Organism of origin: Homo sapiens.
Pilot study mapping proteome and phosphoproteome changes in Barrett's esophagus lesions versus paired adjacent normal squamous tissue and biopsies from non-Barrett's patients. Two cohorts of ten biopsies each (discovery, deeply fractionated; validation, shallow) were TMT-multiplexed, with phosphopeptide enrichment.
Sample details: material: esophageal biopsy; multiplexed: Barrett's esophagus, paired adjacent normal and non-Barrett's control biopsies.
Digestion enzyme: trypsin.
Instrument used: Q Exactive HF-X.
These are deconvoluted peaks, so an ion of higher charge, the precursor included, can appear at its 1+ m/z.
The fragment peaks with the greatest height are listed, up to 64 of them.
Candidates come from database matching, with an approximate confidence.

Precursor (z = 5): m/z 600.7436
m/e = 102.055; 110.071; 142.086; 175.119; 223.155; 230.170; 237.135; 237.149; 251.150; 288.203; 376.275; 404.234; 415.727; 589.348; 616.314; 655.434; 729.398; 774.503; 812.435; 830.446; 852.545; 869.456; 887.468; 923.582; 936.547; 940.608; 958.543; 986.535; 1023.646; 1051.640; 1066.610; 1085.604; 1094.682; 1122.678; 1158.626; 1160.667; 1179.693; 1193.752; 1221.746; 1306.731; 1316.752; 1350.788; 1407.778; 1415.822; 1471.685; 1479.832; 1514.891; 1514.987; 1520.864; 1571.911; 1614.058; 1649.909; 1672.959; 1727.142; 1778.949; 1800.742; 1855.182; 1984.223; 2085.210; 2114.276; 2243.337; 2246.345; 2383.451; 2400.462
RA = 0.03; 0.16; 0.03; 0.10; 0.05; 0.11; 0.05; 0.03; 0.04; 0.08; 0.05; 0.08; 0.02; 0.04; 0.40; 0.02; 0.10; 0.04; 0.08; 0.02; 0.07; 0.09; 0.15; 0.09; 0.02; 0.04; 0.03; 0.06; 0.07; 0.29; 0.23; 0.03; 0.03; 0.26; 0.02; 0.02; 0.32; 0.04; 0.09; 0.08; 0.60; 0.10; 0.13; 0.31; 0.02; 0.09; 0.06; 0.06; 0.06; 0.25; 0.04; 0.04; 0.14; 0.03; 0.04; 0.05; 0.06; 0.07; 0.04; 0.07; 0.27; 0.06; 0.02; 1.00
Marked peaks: y1 = 175.119, y5 = 936.547, y7^2 = 589.348, y8 = 1306.731, y9 = 1407.778, y10 = 1520.864, y11 = 1649.909, y12 = 1778.949, b3 = 852.545, b4 = 923.582, b5 = 1051.640, b6 = 1122.678, b7 = 1221.746, b8 = 1350.788, b9 = 1479.832, y7-NH3 = 1160.667, a5 = 1023.646, a6 = 1094.682, a7 = 1193.752, immonium E = 102.055, immonium H = 110.071, whole tag = 230.170
Interpretation: (tmt)-QK(tmt)HAQAVEELTEQLEQFK(tmt)R
Probability correct: 99%
Could also be: nothing close
Modified residues: a TMT 6/10/11-plex tag on the N-terminus, a TMT 6/10/11-plex tag on K2 and a TMT 6/10/11-plex tag on K18; Calculated monoisotopic mass: 2998.6809 Da; Error: +0.3 ppm; Intensity explained: 27%; Bond coverage: 12 of 18; Protein's organism: Homo sapiens; Precursor neutral mass: 2998.682 Da; Order taken from the database: Q1-H3, Q13-L14, E15-K18